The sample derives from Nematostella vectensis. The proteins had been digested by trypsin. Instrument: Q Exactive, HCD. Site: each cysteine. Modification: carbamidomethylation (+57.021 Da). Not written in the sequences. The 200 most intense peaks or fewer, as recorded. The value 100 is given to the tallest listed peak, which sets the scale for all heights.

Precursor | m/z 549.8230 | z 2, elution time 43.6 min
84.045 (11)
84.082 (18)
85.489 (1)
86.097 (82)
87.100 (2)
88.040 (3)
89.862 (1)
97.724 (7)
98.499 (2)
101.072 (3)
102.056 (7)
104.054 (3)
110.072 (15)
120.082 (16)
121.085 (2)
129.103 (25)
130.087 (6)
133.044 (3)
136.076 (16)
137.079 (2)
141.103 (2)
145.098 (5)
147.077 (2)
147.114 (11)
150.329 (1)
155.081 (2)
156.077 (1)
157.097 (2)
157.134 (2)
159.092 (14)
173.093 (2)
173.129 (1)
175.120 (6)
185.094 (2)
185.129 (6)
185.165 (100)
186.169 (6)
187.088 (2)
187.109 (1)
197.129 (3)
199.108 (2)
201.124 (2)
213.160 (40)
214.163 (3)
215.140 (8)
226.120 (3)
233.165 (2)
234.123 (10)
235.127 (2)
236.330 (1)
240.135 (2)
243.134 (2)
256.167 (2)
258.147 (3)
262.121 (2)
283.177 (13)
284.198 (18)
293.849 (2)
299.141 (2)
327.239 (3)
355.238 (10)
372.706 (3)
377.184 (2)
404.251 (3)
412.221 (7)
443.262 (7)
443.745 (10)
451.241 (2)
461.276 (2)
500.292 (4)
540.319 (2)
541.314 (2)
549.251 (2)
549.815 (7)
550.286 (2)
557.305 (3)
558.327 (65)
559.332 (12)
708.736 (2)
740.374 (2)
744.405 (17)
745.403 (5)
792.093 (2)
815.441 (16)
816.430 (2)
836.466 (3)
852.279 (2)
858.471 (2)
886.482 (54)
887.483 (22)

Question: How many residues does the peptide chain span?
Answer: It has 10 residues.

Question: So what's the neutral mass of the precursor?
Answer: That works out to 1097.631 Da: (m/z − 1.00728) × 2.

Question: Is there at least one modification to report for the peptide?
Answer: No, none.

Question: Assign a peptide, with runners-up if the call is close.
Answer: VIAAWPGKEK [99%]

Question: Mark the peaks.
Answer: a2 (185.17), immonium L/I (86.10), y5 (558.33), y8 (886.48), b2 (213.16), y1-H2O (129.10), y8 iso1 (887.48), b3 (284.20), immonium K-NH3 (84.08), y6 (744.41), y7 (815.44), immonium W (159.09), internal PGK (283.18), y5 iso1 (559.33), y1 (147.11), immonium E-H2O (84.05), y8²⁺ (443.75), b4 (355.24), y4-H2O (443.26), internal PGKE (412.22), immonium E (102.06), y1-NH3 (130.09), a2 iso1 (186.17), internal IA (185.13), y6 iso1 (745.40), y9²⁺ (500.29), b2 iso1 (214.16), a4 (327.24), y2-H2O (258.15), y6²⁺ (372.71), y3 (404.25), internal IAA (256.17), y4 (461.28), immonium L/I iso1 (87.10), y5-H2O (540.32), b5 (541.31), internal IA-CO (157.13), internal PG (155.08)

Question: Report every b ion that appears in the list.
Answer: b2, b3, b4 and b5.

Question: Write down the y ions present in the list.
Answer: y1, y3, y4, y5, y6, y7, y8 and y9.

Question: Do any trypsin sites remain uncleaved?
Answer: Number missed: 1, directly after K8.

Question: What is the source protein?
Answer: Tudor domain-containing protein (NEMVEDRAFT_v1g247841, A7SWQ8), residues 496 to 505; the same sequence is also encoded elsewhere (other genes: 1).